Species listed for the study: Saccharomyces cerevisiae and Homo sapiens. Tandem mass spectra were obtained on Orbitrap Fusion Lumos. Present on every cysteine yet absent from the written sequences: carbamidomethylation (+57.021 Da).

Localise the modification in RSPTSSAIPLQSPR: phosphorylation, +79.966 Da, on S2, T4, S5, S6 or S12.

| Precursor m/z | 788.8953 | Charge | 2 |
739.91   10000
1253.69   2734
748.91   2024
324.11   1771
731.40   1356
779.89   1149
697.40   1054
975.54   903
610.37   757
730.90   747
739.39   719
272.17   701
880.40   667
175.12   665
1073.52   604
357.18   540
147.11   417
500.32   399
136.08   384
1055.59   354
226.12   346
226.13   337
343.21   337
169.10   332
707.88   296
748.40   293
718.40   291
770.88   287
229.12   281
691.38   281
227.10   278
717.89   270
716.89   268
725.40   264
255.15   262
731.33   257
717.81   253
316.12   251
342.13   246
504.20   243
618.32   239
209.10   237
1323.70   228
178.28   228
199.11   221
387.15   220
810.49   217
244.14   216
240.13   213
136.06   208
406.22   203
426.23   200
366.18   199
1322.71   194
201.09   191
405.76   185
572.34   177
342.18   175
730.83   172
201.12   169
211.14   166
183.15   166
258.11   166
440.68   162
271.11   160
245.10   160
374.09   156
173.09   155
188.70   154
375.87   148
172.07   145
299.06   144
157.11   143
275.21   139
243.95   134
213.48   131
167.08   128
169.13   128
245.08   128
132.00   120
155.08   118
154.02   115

The modified residue is S2: RS[Phospho]PTSSAIPLQSPR. The signal assigned to b2+ at 324.11 and y12+ at 1253.69 is compatible with S2 and not with T4. Evidence: b2+ at 324.11, y10+ at 1055.59 and y12+ at 1253.69. Fits S2. Does not fit S5. Compatible with b2+ at 324.11, y10+ at 1055.59 and y12+ at 1253.69: S2. Not compatible: S6.

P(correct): 98%
Peak assignments:
157.11,y1-H2O+
175.12,y1+
183.15,internal-IP-CO
199.11,internal-PT
211.14,internal-IP
226.13,b2-H3PO4+
255.15,y2-NH3+
272.17,y2+
324.11,b2+
342.18,y3-NH3+
426.23,internal-PLQS
504.20,b4-H2O+
697.40,y6+
739.91,prec-H3PO4++
779.89,prec-H2O++
810.49,y7+
880.40,b8+
1055.59,y10+
1073.52,b10-NH3+
1253.69,y12+
1322.71,y13-H3PO4+
1323.70,y13-H3PO4+ isotope